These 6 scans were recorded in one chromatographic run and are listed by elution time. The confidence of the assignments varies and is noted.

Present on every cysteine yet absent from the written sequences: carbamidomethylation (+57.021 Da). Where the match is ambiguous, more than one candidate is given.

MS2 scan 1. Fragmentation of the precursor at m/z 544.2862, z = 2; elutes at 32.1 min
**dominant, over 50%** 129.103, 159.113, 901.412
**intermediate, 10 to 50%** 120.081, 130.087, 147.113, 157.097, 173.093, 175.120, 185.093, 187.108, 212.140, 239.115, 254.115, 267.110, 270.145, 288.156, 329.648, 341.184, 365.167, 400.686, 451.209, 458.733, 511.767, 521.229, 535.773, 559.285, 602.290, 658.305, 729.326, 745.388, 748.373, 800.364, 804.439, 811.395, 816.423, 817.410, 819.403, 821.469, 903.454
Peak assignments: 175.120: y1; 267.110: b2; 535.773: precursor-17^2; 239.115: a2; 804.439: y6-17; 821.469: y6; 120.081: immonium F
Likeliest peptide: HELTEFRR
Chance of being right: 0.90
Modifications: none
Molecular formula: C47H74N16O14
Calculated mass: 1086.5570 Da
Mass error: +0.7 ppm
Explained intensity: 14%
Bond coverage: 2 of 7

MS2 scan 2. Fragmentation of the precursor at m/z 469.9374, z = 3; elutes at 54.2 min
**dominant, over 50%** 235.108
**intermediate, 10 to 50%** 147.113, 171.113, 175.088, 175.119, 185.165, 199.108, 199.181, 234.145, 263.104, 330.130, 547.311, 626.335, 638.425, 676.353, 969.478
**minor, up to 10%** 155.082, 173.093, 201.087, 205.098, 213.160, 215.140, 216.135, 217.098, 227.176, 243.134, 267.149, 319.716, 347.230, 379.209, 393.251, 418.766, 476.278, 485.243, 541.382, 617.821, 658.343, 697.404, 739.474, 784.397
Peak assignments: 147.113: y1; 199.181: a2; 969.478: y9; 227.176: b2; 485.243: y9^2; 784.397: y7
Likeliest peptide: ILVIGQDQHVGTK
Chance of being right: 0.90
Modifications: none
Molecular formula: C62H106N18O19
Calculated mass: 1406.7882 Da
Mass error: +1.6 ppm
Explained intensity: 13%
Bond coverage: 4 of 12

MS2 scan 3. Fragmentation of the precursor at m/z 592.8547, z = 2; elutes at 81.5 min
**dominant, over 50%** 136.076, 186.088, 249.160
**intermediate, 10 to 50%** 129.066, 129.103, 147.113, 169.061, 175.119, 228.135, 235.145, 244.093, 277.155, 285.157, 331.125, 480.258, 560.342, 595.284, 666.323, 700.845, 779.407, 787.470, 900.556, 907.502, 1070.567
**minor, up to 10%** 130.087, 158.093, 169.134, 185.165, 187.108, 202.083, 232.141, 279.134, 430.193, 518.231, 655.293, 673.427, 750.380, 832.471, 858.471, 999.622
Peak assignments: 186.088: b2; 907.502: b9-18; 129.103: y1-18; 169.061: b2-17; 900.556: y8; 787.470: y7; 285.157: b3; 147.113: y1; 560.342: y5; 999.622: y9; 130.087: y1-17; 673.427: y6; 158.093: a2
Likeliest peptide: GQVLNLTQALK
Chance of being right: 0.99
Modifications: none
Molecular formula: C52H93N15O16
Calculated mass: 1183.6925 Da
Mass error: +2.0 ppm
Explained intensity: 32%
Bond coverage: 6 of 10
Likely also present: IYVSDQYKLADAFSR, 3+, precursor 592.64. Ions: 175.119: y1; 277.155: b2; 480.258: y4; 595.284: y5; 666.323: y6; 779.407: y7; 1070.567: y9

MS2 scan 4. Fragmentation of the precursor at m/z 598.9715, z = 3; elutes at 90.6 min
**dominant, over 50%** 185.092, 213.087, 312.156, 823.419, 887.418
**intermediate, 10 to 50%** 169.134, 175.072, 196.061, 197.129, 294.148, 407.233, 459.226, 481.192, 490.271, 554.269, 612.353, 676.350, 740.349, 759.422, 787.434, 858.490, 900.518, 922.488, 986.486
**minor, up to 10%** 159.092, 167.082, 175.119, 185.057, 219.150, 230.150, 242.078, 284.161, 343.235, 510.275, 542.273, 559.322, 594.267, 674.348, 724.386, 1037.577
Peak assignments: 900.518: y8; 787.434: y7; 175.072: a2; 242.078: b3-18; 1037.577: y9; 185.057: b2-18; 724.386: y13-17^2; 674.348: y6; 559.322: y5; 175.119: y1
Likeliest peptide: DSGAQADIHLLDGDLVR
Chance of being right: 0.90
Modifications: none
Molecular formula: C75H123N23O28
Calculated mass: 1793.8908 Da
Mass error: +1.0 ppm
Explained intensity: 9%
Bond coverage: 6 of 16
Likely also present: DPVFWM[Oxidation]IM[Oxidation]K, 2+, precursor 599.79. Ions: 213.087: b2; 294.148: y2; 312.156: b3; 407.233: y3; 459.226: b4; 554.269: y4; 740.349: y5; 887.418: y6; 986.486: y7

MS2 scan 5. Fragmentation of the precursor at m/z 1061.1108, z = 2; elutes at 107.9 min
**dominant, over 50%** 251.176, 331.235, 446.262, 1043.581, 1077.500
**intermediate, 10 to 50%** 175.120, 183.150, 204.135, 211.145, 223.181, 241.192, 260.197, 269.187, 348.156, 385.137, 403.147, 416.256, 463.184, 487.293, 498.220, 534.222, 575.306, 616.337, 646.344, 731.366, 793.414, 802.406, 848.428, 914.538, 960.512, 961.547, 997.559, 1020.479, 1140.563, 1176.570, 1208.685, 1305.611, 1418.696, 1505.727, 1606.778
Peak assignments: 487.293: y5-18; 204.135: y2; 914.538: y9
Likeliest peptide: SLPILGFTHLQPAQLTTVGK
Chance of being right: 0.60

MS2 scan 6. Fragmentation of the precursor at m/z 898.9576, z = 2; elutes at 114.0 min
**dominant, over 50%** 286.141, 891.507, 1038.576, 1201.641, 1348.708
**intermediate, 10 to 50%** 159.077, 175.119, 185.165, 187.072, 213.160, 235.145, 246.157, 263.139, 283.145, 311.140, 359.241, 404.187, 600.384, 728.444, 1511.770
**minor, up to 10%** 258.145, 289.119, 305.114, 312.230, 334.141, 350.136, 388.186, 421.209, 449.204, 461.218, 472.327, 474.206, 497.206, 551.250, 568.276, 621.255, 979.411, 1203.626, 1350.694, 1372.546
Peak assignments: 1201.641: y9; 1038.576: y8; 1348.708: y10; 891.507: y7; 286.141: b3; 187.072: b2; 283.145: internal YF-28; 311.140: internal YF; 728.444: y6; 1511.770: y11; 175.119: y1; 246.157: y2; 600.384: y5; 159.077: a2; 359.241: y3; 263.139: internal VY; 235.145: internal VY-28; 472.327: y4; 449.204: b4; 258.145: a3; 421.209: a4; 474.206: internal YFY
Likeliest peptide: GEVYFYFYQQLLAR
Chance of being right: 0.99
Modifications: none
Molecular formula: C88H121N19O22
Calculated mass: 1795.8934 Da
Mass error: +4.1 ppm
Explained intensity: 81%
Bond coverage: 12 of 13

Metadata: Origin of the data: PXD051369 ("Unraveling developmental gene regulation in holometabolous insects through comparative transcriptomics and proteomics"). The sample analysed here came from Bombyx mori. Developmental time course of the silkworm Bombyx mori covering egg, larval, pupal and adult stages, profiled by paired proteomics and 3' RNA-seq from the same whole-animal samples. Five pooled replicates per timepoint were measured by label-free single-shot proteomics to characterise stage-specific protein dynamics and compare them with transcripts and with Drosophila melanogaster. Sample conditions: material: whole animal; time: pupa, day 3 post-pupation; stage: pupa. The protease used was trypsin. The measurements used Orbitrap Exploris 480 as the mass spectrometer and HCD for fragmentation.